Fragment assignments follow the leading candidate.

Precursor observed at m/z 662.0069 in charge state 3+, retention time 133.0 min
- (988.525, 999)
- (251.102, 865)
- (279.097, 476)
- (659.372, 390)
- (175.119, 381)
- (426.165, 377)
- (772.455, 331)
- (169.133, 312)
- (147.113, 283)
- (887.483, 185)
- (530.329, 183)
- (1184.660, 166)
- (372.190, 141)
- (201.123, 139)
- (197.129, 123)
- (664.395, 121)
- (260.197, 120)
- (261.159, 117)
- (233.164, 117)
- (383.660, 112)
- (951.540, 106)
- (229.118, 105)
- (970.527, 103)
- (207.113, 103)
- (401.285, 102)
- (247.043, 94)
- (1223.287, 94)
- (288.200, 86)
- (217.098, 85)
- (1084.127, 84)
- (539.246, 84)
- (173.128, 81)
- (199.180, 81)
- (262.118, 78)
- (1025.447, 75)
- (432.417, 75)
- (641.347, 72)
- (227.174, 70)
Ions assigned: y1 +R 175.119 | y2 +I 288.200 | y3 +I 401.285 | y4 +E 530.329 | y5 +E 659.372 | y6 +I 772.455 | y7 +D 887.483 | y8 +T 988.525 | y10 +PV 1184.660 | b2 +DY 279.097 | b3 +F 426.165 | b4 +L 539.246 | y8-H2O 970.527 | a2 251.102 | internal-PV-CO 169.133 | internal-VT-CO 173.128 | internal-PV 197.129 | internal-II-CO 199.180 | internal-VT 201.123 | internal-II 227.174 | internal-DI 229.118 | internal-FL-CO 233.164 | internal-FL 261.159 | internal-FN 262.118
ID: DYFLFNPVTDIEEIIR - near certain
PTMs: none
Mass error: -0.0 ppm
Explained intensity: 79%
Protein match: Mitochondrial adenyl nucleotide antiporter SLC25A24 (SLC25A24, Q6NUK1)
Location: 149-164
Measured neutral mass: 1982.999 Da

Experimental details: Species of origin: Homo sapiens. Sample conditions: strain: UM-UC-3; material: cultured cells; genotype: HDAC5 overexpression (lentiviral); health: urothelial carcinoma; medium: DMEM GlutaMAX with 10% fetal calf serum. Protease for the digest: trypsin. The mass spectrometer used was Q Exactive, with HCD as the fragmentation method.